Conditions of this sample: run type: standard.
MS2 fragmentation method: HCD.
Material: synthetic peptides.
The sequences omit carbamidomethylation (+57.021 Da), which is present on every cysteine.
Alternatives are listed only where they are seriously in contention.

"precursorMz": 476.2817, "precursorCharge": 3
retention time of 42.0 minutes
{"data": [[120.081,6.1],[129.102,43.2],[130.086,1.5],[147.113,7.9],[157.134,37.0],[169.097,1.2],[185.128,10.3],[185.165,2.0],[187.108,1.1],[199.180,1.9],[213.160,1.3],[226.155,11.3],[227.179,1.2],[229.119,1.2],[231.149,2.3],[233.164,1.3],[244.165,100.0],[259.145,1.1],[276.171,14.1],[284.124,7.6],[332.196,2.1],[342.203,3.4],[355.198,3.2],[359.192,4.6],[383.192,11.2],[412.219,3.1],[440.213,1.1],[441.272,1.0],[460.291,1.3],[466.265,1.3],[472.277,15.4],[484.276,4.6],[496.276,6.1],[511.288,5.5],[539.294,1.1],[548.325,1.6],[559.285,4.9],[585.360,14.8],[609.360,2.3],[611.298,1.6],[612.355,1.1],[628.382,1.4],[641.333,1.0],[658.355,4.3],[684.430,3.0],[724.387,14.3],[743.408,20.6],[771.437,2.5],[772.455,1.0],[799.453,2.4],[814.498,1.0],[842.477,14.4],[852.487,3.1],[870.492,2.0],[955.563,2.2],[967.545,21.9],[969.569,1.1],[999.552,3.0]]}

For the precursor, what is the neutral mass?
Subtract 1.00728 from the m/z and multiply the result by 3: 1425.823 Da.

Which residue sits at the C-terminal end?
That is lysine (K).

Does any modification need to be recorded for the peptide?
Negative.

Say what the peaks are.
mz,ion
147.11,y(1) +K
244.17,y(2) +P
359.19,y(3) +D
472.28,y(4) +L
585.36,y(5) +I
684.43,y(6) +V
799.45,y(7) +D
870.49,y(8) +A
967.55,y(9) +P
484.28,y(9)++
548.33,y(10)++ +K
185.13,b(2) +AL
332.20,b(3) +F
460.29,b(4) +K
628.38,b(6) +PA
743.41,b(7) +D
842.48,b(8) +V
955.56,b(9) +I
129.10,y(1)-H2O
130.09,y(1)-NH3
226.16,y(2)-H2O
852.49,y(8)-H2O
157.13,a(2)
169.10,PA internal
185.17,VI-CO internal
213.16,VI internal
229.12,LD internal
276.17,FK internal
284.12,PAD internal
342.20,ILD internal
383.19,PADV internal
412.22,KPAD internal
441.27,DVIL internal
496.28,PADVI internal
609.36,PADVIL internal
120.08,imm. F

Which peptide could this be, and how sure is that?
ALFKPADVILDPK (confidence 0.99)

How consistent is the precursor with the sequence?
The computed m/z is 476.2817; the error is therefore +0.1 ppm.